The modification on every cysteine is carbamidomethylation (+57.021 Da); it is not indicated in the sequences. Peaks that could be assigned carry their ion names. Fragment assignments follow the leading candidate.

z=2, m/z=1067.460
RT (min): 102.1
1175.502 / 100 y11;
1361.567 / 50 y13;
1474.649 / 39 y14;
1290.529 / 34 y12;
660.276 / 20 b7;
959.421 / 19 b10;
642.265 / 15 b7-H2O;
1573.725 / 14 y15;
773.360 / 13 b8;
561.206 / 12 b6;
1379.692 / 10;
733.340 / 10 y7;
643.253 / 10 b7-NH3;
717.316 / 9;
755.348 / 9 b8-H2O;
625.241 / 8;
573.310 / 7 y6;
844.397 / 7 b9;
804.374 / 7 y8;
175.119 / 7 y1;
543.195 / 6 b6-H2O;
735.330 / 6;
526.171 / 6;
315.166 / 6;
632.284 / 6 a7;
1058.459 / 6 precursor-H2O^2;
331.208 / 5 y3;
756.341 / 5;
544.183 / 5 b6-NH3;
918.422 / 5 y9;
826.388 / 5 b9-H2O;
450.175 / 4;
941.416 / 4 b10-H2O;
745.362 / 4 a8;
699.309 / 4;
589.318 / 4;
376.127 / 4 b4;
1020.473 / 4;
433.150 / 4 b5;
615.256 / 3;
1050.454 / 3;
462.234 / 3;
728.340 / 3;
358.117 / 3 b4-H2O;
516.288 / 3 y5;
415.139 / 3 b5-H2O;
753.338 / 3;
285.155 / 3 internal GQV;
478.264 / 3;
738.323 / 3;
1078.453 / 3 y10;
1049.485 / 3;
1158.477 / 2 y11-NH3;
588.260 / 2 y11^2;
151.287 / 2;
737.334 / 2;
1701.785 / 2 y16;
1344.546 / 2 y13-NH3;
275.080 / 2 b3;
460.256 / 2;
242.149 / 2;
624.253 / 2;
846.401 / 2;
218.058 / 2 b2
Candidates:
#1 CGGTGQVIADPCNACGGQGVR, 99%
Calculated mass: 2132.9150 Da | Matched intensity: 82% | Cleavages seen: 17 of 20 | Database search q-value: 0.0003 | Measured neutral mass: 2132.905 Da | Residues the ladder does not order: C1-G2, G17-Q18, G19-V20

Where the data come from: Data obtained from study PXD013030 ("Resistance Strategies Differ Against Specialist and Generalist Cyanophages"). Sample details: organism: Synechococcus; treatment: cyanophage infection. The proteins underwent trypsin digestion. The mass spectrometer used was Q Exactive, with HCD as the fragmentation method.